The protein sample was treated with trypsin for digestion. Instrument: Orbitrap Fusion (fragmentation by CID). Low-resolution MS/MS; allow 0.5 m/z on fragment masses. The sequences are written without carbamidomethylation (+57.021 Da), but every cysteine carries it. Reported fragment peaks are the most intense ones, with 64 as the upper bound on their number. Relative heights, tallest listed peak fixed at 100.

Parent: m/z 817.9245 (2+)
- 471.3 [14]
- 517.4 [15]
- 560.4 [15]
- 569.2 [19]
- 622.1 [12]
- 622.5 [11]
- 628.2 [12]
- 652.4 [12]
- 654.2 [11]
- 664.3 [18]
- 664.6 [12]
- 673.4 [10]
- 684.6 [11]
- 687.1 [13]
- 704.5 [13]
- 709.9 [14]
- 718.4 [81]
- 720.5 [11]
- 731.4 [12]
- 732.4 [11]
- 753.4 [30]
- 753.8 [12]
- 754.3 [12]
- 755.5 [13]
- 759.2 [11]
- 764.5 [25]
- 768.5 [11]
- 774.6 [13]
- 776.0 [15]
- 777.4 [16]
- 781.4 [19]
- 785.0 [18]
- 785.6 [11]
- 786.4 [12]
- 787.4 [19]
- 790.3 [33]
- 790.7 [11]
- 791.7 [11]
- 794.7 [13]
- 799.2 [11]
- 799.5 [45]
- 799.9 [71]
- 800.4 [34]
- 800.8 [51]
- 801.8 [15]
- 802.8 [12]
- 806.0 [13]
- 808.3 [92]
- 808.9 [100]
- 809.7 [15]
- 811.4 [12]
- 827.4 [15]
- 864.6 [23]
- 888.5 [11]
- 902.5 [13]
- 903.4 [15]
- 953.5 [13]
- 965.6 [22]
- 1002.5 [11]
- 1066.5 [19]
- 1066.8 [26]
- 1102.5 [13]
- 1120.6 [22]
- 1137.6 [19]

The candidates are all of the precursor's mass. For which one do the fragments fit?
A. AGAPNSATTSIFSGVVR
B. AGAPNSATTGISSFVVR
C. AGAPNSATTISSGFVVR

A
Number of matched b and y ions: 10 for A, 7 for B and 8 for C.

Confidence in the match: 99%
Peak annotations: 517.4 = y5, 664.3 = y6, 777.4 = y7, 864.6 = y8, 965.6 = y9, 1066.5 = y10, 1137.6 = y11, 718.4 = y14++, 569.2 = b7, 652.4 = b8-H2O, 753.4 = b9-H2O, 953.5 = b11-H2O, 808.9 = precursor-H2O++